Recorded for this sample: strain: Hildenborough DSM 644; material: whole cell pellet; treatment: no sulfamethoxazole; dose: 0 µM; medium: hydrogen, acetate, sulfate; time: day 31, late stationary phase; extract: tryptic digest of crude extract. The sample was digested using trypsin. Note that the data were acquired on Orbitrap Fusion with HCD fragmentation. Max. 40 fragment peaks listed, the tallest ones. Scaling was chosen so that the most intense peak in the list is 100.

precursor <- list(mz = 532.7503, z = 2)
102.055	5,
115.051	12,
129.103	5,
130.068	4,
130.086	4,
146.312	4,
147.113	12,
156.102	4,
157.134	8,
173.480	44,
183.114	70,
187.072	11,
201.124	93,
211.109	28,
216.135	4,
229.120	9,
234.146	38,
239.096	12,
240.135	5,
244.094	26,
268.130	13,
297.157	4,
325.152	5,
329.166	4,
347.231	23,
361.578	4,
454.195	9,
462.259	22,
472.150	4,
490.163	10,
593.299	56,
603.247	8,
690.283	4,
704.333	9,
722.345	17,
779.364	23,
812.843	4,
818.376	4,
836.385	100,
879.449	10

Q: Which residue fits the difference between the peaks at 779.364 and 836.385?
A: The interval measures 57.021 and matches glycine (G), residue mass 57.021.

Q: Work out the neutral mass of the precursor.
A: Neutral mass: 1063.486 Da; formula: (m/z − 1.00728) × 2.

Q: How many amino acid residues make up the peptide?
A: A total of 10 residues.

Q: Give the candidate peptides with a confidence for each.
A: EVGGEMDLSK 99%

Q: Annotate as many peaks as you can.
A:
- 102.055: a1+
- 115.051: internal GG
- 129.103: y1-H2O+
- 130.086: y1-NH3+
- 147.113: y1+
- 187.072: internal GE
- 201.124: a2+
- 211.109: b2-H2O+
- 216.135: y2-H2O+
- 229.120: b2+
- 234.146: y2+
- 244.094: internal GGE
- 268.130: b3-H2O+
- 297.157: y5++
- 325.152: b4-H2O+
- 347.231: y3+
- 454.195: b5-H2O+
- 462.259: y4+
- 593.299: y5+
- 603.247: b6+
- 704.333: y6-H2O+
- 722.345: y6+
- 779.364: y7+
- 818.376: y8-H2O+
- 836.385: y8+

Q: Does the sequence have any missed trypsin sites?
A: Missed cleavages: none.

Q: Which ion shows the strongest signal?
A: m/z 836.385 corresponds to y8+, i.e. the last 8 residues (GGEMDLSK), charge 1+.